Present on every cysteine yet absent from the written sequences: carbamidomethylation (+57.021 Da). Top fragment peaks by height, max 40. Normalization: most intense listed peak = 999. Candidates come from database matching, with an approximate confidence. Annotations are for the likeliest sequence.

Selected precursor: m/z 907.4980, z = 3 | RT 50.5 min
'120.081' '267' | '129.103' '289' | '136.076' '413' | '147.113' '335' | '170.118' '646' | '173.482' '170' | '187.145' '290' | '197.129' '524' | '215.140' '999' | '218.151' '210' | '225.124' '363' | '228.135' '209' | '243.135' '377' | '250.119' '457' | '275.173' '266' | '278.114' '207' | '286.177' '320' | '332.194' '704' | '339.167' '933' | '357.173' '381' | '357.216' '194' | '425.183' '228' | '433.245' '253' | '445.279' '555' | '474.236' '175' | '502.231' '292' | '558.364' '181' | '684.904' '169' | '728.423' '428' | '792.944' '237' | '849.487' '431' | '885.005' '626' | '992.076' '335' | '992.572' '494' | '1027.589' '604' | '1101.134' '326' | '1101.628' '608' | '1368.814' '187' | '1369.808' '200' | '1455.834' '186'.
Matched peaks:
imm F 120.081
y1-H2O 129.103
imm Y 136.076
y1 147.113
a2 215.140
y2 218.151
b2-H2O 225.124
internal LN 228.135
b2 243.135
internal NY-CO 250.119
y3 275.173
internal NY 278.114
internal AK[+86.0368] 286.177
y4 332.194
b3-H2O 339.167
internal AK[+86.0368]A 357.216
internal NYF 425.183
internal FAK[+86.0368] 433.245
y5 445.279
b4-H2O 502.231
y6 558.364
y13^2 684.904
y14^2 728.423
y15^2 792.944
y16^2 849.487
y17^2 885.005
y18^2 992.076
y18^2 M+1 992.572
y19^2 1027.589
y20^2 1101.134
y20^2 M+1 1101.628
y13 1368.814
y13 M+1 1369.808
y14 1455.834
Best match: ELNYFAK[+86.0368]ALESPERPFLAILGGAK [0.90]
Mods: hydroxyisobutyrylation on K7
Chemical formula: C127H198N30O36
Calculated monoisotopic mass: 2719.4585 Da
Bond coverage: 15 of 23
From protein: Phosphoglycerate kinase 1 (Pgk1, P09411)
Observed mass: 2719.472 Da
Stretches of unproven order: E1-L2, N3-Y4, P12-A18

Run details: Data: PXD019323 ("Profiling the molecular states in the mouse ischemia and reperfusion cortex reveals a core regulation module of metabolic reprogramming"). The sample is from Mus musculus. Digestion of the proteins employed trypsin. Setup: Q Exactive Plus, HCD.